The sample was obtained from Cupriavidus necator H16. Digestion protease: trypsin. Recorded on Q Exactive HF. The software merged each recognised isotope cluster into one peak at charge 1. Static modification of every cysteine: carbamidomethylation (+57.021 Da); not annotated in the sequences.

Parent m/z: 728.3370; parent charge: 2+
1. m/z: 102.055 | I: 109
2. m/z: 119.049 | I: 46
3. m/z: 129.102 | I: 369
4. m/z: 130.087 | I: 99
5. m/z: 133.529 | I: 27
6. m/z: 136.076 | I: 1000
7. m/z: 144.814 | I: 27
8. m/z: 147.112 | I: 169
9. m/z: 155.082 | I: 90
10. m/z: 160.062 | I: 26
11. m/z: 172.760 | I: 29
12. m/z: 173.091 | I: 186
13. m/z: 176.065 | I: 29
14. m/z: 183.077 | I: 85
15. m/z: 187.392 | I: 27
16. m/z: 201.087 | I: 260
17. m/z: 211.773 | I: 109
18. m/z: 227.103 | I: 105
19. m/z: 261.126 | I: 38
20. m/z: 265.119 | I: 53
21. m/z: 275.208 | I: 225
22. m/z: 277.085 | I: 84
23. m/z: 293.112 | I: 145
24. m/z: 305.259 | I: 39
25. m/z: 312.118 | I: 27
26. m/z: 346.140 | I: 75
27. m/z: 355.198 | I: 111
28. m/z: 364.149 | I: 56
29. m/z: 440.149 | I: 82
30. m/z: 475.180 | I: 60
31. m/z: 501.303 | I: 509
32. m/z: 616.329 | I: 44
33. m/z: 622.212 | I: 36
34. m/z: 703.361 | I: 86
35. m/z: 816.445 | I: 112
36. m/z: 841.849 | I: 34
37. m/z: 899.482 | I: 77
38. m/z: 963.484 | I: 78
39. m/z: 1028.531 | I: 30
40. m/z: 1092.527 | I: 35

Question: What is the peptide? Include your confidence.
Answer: EAYEM[Oxidation]LSDPEKK, almost certain

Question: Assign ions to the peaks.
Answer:
* 102.06 = a1
* 129.10 = y1-H2O
* 130.09 = y1-NH3
* 136.08 = imm Y
* 147.11 = y1
* 173.09 = a2
* 183.08 = b2-H2O
* 201.09 = b2
* 227.10 = int PE
* 261.13 = int M[Oxidation]L
* 265.12 = int YE-CO
* 275.21 = y2
* 277.09 = int EM[Oxidation]
* 293.11 = int YE
* 346.14 = b3-H2O
* 355.20 = int PEK
* 364.15 = b3
* 440.15 = int YEM[Oxidation]
* 475.18 = b4-H2O
* 501.30 = y4
* 616.33 = y5
* 622.21 = b5-H2O
* 703.36 = y6
* 816.45 = y7
* 899.48 = y8-CH4SO
* 963.48 = y8
* 1028.53 = y9-CH4SO
* 1092.53 = y9